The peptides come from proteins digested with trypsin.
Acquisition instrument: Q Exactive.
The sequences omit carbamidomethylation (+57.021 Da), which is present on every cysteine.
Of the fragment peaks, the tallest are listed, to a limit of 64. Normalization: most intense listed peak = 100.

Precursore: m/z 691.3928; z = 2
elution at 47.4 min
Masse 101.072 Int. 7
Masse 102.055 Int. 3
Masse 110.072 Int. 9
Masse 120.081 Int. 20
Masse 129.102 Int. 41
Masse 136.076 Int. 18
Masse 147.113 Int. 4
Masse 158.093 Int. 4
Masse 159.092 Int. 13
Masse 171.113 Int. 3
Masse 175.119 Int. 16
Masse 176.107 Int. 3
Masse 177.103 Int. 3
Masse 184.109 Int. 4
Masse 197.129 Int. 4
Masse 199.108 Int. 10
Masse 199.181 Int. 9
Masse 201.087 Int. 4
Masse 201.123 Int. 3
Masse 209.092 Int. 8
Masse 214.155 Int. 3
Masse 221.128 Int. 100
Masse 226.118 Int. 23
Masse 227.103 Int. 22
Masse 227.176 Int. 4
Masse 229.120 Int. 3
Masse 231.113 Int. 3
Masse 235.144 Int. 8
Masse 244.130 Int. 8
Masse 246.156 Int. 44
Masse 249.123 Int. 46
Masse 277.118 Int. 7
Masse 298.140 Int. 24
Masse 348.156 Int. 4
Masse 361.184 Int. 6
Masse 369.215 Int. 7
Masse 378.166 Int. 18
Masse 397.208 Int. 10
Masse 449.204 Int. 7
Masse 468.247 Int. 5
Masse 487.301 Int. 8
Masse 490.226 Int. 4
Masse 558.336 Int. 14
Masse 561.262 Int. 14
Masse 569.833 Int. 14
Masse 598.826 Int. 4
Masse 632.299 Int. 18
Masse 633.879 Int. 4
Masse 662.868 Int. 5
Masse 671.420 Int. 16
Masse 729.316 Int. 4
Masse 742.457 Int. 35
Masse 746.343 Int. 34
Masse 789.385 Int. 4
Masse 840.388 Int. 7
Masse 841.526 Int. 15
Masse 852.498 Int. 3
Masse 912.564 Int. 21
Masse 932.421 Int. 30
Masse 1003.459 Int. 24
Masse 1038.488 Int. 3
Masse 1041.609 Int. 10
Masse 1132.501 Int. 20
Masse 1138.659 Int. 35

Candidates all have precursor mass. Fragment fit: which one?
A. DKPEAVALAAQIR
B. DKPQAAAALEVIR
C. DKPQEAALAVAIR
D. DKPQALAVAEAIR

Answer A: DKPEAVALAAQIR.

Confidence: 0.99
What each peak is:
* 175.119 = y1
* 487.301 = y4
* 558.336 = y5
* 671.420 = y6
* 742.457 = y7
* 841.526 = y8
* 912.564 = y9
* 1041.609 = y10
* 1138.659 = y11
* 569.833 = y11^2
* 633.879 = y12^2
* 244.130 = b2
* 158.093 = y1-17
* 226.118 = b2-18
* 227.103 = b2-17
* 298.140 = internal-PEA
* 397.208 = internal-PEAV
* 468.247 = internal-PEAVA
* 101.072 = Imm-Q
* 102.055 = Imm-E
Probable co-eluting peptide: TFEAWNAAEDAR/2 at m/z 690.81, with y2 246.156, b2 249.123, y3 361.184, b3 378.166, b4 449.204, y4 490.226, y5 561.262, y6 632.299, y7 746.343, y8 932.421, y9 1003.459, y10 1132.501